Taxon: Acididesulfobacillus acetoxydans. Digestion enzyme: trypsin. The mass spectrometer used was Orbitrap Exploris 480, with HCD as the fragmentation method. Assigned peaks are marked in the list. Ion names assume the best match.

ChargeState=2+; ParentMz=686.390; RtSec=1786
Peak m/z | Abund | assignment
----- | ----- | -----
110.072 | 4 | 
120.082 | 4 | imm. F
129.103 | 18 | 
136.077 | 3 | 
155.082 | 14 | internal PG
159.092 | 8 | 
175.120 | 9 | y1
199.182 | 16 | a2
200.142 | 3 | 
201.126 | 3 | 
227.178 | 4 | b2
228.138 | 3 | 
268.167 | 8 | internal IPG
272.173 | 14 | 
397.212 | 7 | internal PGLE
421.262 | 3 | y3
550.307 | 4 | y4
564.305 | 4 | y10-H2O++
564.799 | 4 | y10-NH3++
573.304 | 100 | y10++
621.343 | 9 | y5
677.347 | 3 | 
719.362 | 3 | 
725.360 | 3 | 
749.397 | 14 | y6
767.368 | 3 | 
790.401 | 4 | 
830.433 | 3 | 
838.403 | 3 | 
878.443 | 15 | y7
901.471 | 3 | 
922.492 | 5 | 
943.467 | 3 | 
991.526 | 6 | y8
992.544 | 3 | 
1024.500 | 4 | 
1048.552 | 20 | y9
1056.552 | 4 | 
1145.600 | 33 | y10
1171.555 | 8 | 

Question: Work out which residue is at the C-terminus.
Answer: The residue is arginine (R).

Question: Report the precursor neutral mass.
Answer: 1370.765 Da, obtained as 2 × (m/z − 1.00728).

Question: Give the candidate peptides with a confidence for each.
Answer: LIPGLEQAEFVR
Confidence in the match: almost certain, 99%

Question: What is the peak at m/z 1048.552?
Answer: At m/z 1048.552 the ion is y9, which denotes the last 9 residues (GLEQAEFVR), charge 1+.

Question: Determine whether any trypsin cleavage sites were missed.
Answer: No, none.